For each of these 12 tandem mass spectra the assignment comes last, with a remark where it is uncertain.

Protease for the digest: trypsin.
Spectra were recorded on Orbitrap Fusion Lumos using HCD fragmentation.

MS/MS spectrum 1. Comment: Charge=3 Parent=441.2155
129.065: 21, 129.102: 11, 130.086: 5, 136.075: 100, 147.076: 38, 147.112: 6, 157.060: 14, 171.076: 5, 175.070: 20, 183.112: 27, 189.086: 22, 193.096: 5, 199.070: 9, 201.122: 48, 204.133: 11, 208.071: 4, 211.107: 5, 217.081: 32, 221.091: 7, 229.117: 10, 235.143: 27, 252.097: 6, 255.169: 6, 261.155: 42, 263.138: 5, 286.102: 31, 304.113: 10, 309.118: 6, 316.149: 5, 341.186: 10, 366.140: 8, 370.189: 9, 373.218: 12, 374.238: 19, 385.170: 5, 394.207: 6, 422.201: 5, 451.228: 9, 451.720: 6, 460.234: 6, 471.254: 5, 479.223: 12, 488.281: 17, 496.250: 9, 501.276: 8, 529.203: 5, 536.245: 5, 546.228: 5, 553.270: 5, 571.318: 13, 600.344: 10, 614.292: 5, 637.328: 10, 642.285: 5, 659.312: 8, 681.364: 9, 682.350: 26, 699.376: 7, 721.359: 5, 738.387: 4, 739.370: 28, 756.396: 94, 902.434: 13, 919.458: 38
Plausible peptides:
#1 SSEVYGQT[-18.0106]NIGGK (probable, 90%)
Peak identities: 129.10 [y1-H2O], 130.09 [y1-NH3], 136.08 [Y immonium], 147.08 [a2], 147.11 [y1], 157.06 [b2-H2O], 175.07 [b2], 189.09 [internal SE-CO], 193.10 [internal YG-CO], 199.07 [internal SE-H2O], 201.12 [internal EV-CO], 204.13 [y2], 211.11 [internal EV-H2O], 217.08 [internal SE], 221.09 [internal YG], 229.12 [internal EV], 235.14 [internal VY-CO], 261.16 [y3], 263.14 [internal VY], 286.10 [b3-H2O], 304.11 [b3], 316.15 [internal SEV], 341.19 [y7-H2O++], 370.19 [y8-NH3++], 374.24 [y4], 385.17 [b4-H2O], 451.23 [y9-H2O++], 451.72 [y9-NH3++], 460.23 [y9++], 471.25 [y5-NH3], 488.28 [y5], 571.32 [y6], 681.36 [y7-H2O], 682.35 [y7-NH3], 699.38 [y7], 738.39 [y8-H2O], 739.37 [y8-NH3], 756.40 [y8], 902.43 [y9-NH3], 919.46 [y9]

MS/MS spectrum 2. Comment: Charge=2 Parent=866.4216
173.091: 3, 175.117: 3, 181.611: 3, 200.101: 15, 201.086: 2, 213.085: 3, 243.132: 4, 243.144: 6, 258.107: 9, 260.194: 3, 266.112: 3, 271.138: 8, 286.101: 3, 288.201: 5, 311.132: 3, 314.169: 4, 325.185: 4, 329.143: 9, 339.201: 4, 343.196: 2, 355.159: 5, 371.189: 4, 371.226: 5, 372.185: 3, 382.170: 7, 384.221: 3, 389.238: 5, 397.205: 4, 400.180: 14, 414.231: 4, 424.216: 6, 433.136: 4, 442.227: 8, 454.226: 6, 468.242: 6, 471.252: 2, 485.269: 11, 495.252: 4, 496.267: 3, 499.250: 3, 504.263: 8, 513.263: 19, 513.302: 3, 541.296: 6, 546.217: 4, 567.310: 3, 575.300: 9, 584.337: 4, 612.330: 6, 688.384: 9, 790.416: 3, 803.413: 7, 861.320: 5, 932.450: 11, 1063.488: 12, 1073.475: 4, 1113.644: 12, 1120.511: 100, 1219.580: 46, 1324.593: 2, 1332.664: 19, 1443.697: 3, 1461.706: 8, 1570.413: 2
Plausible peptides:
#1 AAGAELVGMEDLADQ[+0.9840]IK (secure, 99%)
Peak identities: 173.09 [internal AE-CO], 200.10 [b3], 201.09 [internal AE], 243.13 [internal EL], 243.14 [a4], 258.11 [internal GAE], 260.19 [y2], 271.14 [b4], 314.17 [internal AEL], 329.14 [internal AGAE], 371.19 [internal GAEL], 371.23 [y3-H2O], 372.19 [a5], 382.17 [b5-H2O], 389.24 [y3], 400.18 [b5], 433.14 [internal GMED], 485.27 [a6], 495.25 [b6-H2O], 504.26 [y4], 513.26 [b6], 575.30 [y5], 584.34 [a7], 612.33 [b7], 688.38 [y6], 803.41 [y7], 932.45 [y8], 1063.49 [y9], 1120.51 [y10], 1219.58 [y11], 1332.66 [y12], 1443.70 [y13-H2O], 1461.71 [y13]

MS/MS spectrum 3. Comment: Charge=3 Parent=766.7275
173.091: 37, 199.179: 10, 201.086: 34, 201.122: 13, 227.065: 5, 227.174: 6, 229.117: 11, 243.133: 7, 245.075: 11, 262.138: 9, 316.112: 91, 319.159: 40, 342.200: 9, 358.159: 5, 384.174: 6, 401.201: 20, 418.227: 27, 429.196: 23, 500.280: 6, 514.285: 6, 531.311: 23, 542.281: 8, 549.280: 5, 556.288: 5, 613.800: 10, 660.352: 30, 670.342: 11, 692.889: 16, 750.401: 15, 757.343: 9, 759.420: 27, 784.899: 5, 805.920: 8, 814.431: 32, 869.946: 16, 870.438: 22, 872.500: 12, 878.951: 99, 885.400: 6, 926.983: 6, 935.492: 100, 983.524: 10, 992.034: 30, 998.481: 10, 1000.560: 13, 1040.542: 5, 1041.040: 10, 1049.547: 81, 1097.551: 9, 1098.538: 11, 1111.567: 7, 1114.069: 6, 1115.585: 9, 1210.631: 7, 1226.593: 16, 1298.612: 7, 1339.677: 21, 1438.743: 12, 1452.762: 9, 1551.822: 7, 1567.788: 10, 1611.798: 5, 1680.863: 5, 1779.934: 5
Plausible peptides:
#1 AEDLLEQDRIDQLVQ[+0.9840]LVGDK (secure, 99%)
Peak identities: 173.09 [a2], 199.18 [internal LL-CO], 201.09 [b2], 201.12 [internal DL-CO], 227.07 [internal ED-H2O], 227.17 [internal LL], 229.12 [internal DL], 243.13 [internal LE], 245.08 [internal ED], 262.14 [y2], 316.11 [b3], 319.16 [y3], 342.20 [internal DLL], 358.16 [internal EDL], 401.20 [y4-NH3], 418.23 [y4], 429.20 [b4], 514.29 [y5-NH3], 531.31 [y5], 542.28 [b5], 660.35 [y6], 692.89 [y12++], 750.40 [y13++], 759.42 [y7], 805.92 [y14-NH3++], 814.43 [y14++], 869.95 [y15-H2O++], 870.44 [y15-NH3++], 872.50 [y8], 878.95 [y15++], 926.98 [y16-NH3++], 935.49 [y16++], 992.03 [y17++], 1000.56 [y9], 1040.54 [y18-H2O++], 1041.04 [y18-NH3++], 1049.55 [y18++], 1114.07 [y19++], 1115.59 [y10], 1298.61 [b11]

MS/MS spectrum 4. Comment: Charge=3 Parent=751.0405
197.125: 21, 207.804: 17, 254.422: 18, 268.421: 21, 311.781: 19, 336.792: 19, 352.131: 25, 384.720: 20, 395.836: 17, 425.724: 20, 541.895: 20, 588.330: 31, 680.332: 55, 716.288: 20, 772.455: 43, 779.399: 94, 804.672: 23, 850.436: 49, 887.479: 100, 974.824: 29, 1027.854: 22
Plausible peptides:
#1 AAAHLSEVAQGDDVDAIEQAIK (probable, 90%)
Peak identities: 425.72 [b9++], 588.33 [y5], 680.33 [b7], 772.46 [y7], 779.40 [b8], 850.44 [b9], 887.48 [y8]

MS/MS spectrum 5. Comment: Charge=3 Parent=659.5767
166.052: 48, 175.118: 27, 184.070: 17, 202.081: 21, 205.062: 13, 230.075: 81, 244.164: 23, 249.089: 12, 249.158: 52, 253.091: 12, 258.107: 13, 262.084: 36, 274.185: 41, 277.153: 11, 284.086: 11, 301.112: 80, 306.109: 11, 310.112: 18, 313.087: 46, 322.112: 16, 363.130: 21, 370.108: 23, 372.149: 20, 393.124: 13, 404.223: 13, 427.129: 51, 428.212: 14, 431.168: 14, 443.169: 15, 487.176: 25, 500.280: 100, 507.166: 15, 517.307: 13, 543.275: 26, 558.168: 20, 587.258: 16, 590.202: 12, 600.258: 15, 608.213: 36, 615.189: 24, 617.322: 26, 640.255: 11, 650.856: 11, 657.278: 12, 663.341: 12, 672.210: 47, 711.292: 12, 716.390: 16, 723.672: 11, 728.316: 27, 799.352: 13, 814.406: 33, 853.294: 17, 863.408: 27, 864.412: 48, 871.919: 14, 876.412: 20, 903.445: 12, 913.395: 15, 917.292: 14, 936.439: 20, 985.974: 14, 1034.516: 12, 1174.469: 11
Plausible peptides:
#1 NDAADLGAAGGM[+15.9949]GGMGGMGGMM[+31.9898] (uncertain, 45%)
#2 NDAADLGAAGGM[+15.9949]GGMGGMGGM[+31.9898]M (uncertain, 45%)
These differ only in where the modification sits.
Peak identities for the first candidate: 202.08 [a2], 230.08 [b2], 258.11 [internal DAA], 262.08 [internal GGM[+15.9949]], 284.09 [b3-NH3], 301.11 [b3], 313.09 [y2], 370.11 [y3], 372.15 [b4], 393.12 [internal M[+15.9949]GGM], 427.13 [y4], 487.18 [b5], 558.17 [y5], 600.26 [b6], 615.19 [y6], 640.26 [b7-NH3], 657.28 [b7], 672.21 [y7], 711.29 [b8-NH3], 728.32 [b8], 799.35 [b9], 913.40 [b11], 917.29 [y10], 1174.47 [b14]

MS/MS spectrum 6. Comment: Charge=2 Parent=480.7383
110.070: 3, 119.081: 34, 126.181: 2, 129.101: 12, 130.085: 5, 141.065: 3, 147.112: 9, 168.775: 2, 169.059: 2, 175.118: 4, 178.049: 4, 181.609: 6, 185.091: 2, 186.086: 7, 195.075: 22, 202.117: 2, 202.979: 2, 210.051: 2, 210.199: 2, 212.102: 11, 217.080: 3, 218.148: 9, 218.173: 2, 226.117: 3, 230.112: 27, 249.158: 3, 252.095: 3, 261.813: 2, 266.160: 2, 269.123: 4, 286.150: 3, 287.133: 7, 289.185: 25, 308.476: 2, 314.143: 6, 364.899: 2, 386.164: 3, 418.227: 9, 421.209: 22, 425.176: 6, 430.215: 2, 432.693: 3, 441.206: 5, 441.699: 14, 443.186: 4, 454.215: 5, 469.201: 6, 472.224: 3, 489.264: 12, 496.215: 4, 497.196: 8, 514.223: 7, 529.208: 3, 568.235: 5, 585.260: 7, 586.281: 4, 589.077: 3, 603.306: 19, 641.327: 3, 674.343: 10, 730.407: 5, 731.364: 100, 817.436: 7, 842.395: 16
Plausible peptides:
#1 TQGANAEAAK (secure, 99%)
Peak identities: 129.10 [y1-H2O], 130.09 [y1-NH3], 147.11 [y1], 186.09 [internal QG], 202.12 [a2], 212.10 [b2-H2O], 218.15 [y2], 230.11 [b2], 269.12 [b3-H2O], 287.13 [b3], 289.19 [y3], 314.14 [internal GANA], 386.16 [internal ANAE], 418.23 [y4], 421.21 [y9-H2O++], 430.22 [y9++], 472.22 [precursor-NH3++], 489.26 [y5], 586.28 [y6-NH3], 603.31 [y6], 674.34 [y7], 731.36 [y8], 842.40 [y9-NH3]

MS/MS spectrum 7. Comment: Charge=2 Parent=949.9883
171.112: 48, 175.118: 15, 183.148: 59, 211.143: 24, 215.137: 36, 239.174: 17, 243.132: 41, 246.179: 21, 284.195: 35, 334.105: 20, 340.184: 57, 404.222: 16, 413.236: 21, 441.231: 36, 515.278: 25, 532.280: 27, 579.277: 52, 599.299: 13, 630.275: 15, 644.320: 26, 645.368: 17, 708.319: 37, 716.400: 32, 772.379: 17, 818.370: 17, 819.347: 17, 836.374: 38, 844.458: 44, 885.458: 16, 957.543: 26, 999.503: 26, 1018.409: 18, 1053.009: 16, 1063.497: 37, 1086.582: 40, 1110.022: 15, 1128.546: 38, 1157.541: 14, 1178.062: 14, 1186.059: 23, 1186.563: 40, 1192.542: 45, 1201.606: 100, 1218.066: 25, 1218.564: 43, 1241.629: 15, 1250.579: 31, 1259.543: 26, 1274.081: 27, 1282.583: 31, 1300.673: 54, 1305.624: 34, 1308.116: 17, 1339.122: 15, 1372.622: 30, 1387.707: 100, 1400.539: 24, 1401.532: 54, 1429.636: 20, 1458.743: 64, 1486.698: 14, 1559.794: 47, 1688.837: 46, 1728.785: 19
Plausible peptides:
#1 PIETASVDELQALQTQR (secure, 99%)
Peak identities: 175.12 [y1], 183.15 [a2], 211.14 [b2], 215.14 [internal IE-CO], 243.13 [internal IE], 340.18 [b3], 404.22 [y3], 413.24 [a4], 441.23 [b4], 532.28 [y4], 599.30 [b6], 645.37 [y5], 716.40 [y6], 844.46 [y7], 957.54 [y8], 1086.58 [y9], 1201.61 [y10], 1300.67 [y11], 1387.71 [y12], 1458.74 [y13], 1559.79 [y14], 1688.84 [y15]

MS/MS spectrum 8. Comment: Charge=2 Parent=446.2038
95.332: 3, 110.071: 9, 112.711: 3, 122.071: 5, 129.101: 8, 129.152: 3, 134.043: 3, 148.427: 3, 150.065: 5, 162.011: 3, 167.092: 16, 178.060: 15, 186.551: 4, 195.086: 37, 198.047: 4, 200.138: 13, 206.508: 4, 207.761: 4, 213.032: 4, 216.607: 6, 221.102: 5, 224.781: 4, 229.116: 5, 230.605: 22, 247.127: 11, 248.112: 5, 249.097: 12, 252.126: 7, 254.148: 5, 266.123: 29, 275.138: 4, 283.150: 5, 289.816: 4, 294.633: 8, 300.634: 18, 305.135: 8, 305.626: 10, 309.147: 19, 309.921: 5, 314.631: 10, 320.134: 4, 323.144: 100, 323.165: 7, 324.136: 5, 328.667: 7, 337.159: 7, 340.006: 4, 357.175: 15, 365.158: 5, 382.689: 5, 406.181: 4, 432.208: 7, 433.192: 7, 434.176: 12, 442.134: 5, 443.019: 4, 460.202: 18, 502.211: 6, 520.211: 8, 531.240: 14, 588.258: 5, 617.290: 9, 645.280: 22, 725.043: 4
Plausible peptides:
#1 GHQHANLD (secure, 98%)
Peak identities: 110.07 [H immonium], 134.04 [y1], 167.09 [a2], 195.09 [b2], 229.12 [y2-H2O], 230.61 [b4++], 247.13 [y2], 266.12 [b5++], 305.14 [b3-H2O], 314.63 [b6-NH3++], 323.14 [b3], 337.16 [internal QHA], 432.21 [y4], 460.20 [b4], 531.24 [b5], 617.29 [a6], 645.28 [b6]

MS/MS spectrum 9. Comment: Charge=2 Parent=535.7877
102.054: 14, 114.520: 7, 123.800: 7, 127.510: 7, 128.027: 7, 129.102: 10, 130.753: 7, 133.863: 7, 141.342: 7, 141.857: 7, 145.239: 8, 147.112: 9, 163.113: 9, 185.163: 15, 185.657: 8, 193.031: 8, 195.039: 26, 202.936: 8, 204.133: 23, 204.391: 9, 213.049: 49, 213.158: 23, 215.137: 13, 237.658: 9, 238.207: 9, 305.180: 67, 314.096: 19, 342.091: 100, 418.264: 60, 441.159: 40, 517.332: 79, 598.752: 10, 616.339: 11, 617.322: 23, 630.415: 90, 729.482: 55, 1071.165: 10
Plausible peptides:
#1 D[-18.0106]DEVIVLTGK (uncertain, 45%)
#2 DD[-18.0106]EVIVLTGK (uncertain, 45%)
These differ only in where the modification sits.
Peak identities for the first candidate: 102.05 [E immonium], 129.10 [y1-H2O], 147.11 [y1], 185.16 [internal VI-CO], 195.04 [b2-H2O], 204.13 [y2], 213.05 [b2], 213.16 [internal VI], 215.14 [internal LT], 305.18 [y3], 314.10 [a3], 342.09 [b3], 418.26 [y4], 441.16 [b4], 517.33 [y5], 630.42 [y6], 729.48 [y7]

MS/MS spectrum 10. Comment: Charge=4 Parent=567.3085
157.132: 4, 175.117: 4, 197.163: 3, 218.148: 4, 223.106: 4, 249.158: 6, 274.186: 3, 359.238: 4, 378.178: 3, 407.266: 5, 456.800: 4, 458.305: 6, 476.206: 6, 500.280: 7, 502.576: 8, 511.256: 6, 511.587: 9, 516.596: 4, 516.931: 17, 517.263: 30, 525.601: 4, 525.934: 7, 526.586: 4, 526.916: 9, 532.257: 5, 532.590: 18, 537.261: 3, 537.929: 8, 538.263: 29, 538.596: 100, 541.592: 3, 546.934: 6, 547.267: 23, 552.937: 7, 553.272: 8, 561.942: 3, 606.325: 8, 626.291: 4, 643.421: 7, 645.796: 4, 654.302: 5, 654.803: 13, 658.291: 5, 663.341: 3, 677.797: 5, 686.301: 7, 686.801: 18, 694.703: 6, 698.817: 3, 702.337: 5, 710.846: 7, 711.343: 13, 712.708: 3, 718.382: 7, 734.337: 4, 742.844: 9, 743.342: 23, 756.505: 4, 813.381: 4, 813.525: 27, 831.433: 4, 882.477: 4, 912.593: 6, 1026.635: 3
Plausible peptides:
#1 LADLRGQNEDQNVGIK[+57.0215]VALR (uncertain, 40%)
Peak identities: 157.13 [a2], 175.12 [y1], 359.24 [y3], 407.27 [y7++], 456.80 [y8++], 458.31 [y4], 643.42 [y5], 694.70 [y18+++], 718.38 [y19+++], 756.51 [y6], 813.53 [y7], 912.59 [y8], 1026.64 [y9]

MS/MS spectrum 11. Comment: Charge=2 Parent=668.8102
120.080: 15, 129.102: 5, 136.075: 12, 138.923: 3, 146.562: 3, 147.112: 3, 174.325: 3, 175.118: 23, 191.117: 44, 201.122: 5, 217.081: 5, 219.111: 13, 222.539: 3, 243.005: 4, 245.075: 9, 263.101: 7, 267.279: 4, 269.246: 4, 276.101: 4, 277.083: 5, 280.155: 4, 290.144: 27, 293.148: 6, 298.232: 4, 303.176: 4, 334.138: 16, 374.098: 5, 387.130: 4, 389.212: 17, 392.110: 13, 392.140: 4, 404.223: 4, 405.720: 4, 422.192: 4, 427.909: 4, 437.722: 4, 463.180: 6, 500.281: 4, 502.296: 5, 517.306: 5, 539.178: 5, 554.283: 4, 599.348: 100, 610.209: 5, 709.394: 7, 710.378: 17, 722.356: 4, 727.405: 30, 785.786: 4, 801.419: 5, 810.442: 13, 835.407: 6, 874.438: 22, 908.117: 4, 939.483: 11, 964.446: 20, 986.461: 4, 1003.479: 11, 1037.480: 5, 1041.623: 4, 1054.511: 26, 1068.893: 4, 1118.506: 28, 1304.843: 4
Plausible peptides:
#1 AFN[+0.9840]EM[+15.9949]QPIVDR (secure, 99%)
Peak identities: 120.08 [F immonium], 175.12 [y1], 191.12 [a2], 217.08 [internal N[+0.9840]E-CO], 219.11 [b2], 245.08 [internal N[+0.9840]E], 263.10 [internal FN[+0.9840]], 276.10 [internal M[+15.9949]Q], 277.08 [internal EM[+15.9949]], 290.14 [y2], 334.14 [b3], 374.10 [internal N[+0.9840]EM[+15.9949]-H2O], 389.21 [y3], 392.11 [internal N[+0.9840]EM[+15.9949]], 392.14 [internal FN[+0.9840]E], 437.72 [y7++], 463.18 [b4], 502.30 [y4], 539.18 [internal FN[+0.9840]EM[+15.9949]], 599.35 [y5], 610.21 [b5], 709.39 [y6-H2O], 710.38 [y6-NH3], 727.41 [y6], 810.44 [y7-CH4SO], 874.44 [y7], 939.48 [y8-CH4SO], 986.46 [y8-NH3], 1003.48 [y8], 1054.51 [y9-CH4SO], 1118.51 [y9]

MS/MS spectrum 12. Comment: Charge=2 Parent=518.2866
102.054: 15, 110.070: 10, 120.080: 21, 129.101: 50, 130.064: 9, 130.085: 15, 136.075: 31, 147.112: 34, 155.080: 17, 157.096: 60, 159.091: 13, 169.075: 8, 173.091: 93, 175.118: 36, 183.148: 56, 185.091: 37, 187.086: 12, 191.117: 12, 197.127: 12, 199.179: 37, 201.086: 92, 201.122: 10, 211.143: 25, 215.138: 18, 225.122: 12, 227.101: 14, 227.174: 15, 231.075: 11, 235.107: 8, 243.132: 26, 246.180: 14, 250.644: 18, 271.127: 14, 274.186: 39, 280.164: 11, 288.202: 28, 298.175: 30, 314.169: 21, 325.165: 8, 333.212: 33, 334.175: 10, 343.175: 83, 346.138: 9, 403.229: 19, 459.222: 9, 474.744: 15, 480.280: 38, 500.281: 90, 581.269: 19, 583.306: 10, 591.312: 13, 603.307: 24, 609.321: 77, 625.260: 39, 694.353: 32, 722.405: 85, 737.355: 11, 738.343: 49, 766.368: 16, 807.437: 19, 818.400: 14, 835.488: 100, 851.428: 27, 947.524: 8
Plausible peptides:
#1 AELLEFSVK (secure, 99%)
Peak identities: 102.05 [E immonium], 120.08 [F immonium], 129.10 [y1-H2O], 130.09 [y1-NH3], 147.11 [y1], 173.09 [a2], 201.09 [b2], 246.18 [y2], 314.17 [b3], 333.21 [y3], 334.18 [internal FSV], 480.28 [y4], 591.31 [y5-H2O], 609.32 [y5], 722.41 [y6], 835.49 [y7]